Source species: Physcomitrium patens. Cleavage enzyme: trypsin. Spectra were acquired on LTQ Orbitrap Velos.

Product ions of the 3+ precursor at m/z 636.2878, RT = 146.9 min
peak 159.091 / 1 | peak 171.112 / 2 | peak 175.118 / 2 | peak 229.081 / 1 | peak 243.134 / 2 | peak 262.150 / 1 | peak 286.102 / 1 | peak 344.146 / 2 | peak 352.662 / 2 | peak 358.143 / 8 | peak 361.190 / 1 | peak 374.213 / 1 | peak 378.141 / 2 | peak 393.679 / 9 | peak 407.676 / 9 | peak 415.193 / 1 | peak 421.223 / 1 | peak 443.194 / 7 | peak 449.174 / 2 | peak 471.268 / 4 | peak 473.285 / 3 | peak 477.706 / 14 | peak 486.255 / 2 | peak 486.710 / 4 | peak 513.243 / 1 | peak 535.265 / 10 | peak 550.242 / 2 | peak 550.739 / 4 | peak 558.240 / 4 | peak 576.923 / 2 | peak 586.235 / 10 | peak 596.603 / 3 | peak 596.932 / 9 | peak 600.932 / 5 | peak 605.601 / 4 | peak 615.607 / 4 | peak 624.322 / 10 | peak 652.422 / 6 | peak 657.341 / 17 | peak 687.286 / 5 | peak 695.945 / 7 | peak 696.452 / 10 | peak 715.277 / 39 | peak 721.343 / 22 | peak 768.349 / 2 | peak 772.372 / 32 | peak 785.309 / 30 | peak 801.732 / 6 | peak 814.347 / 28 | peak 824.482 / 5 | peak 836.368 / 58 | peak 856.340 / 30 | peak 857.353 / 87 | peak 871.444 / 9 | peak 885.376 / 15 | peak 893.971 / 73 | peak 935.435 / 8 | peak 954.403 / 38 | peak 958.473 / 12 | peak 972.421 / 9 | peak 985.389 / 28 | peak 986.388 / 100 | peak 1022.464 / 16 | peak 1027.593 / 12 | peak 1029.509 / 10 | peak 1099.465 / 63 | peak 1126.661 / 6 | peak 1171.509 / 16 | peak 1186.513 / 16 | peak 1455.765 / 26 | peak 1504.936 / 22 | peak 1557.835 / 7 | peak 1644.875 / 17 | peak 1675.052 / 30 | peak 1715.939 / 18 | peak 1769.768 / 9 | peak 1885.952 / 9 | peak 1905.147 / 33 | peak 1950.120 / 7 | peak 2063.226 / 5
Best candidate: [-17.0265]-QEHAHEVASVDWNM[+15.9949]VR
Confidence in the match: near certain
Modified residues: cyclisation to pyroglutamate on the N-terminus and oxidation on M14
Elemental formula: C81H119N25O27S
Calculated monoisotopic mass: 1905.8428 Da
Precursor error: -0.6 ppm
Explained intensity: 36%
Bond coverage: 12 of 15
Neutral mass: 1905.842 Da
Order taken from the database: Q1-H3, M14-V15
Identified fragments: 175.12 (y1) | 421.22 (y3) | 535.27 (y4) | 721.34 (y5) | 836.37 (y6) | 935.44 (y7) | 1022.46 (y8) | 378.14 (b3) | 449.17 (b4) | 586.24 (b5) | 715.28 (b6) | 358.14 (b6++) | 814.35 (b7) | 407.68 (b7++) | 885.38 (b8) | 443.19 (b8++) | 972.42 (b9) | 486.71 (b9++) | 1186.51 (b11) | 471.27 (y4-CH4SO) | 657.34 (y5-CH4SO) | 352.66 (y5-NH3++) | 772.37 (y6-CH4SO) | 871.44 (y7-CH4SO) | 958.47 (y8-CH4SO) | 1029.51 (y9-CH4SO) | 954.40 (b9-H2O) | 477.71 (b9-H2O++) | 558.24 (a5) | 687.29 (a6) | 159.09 (immonium W)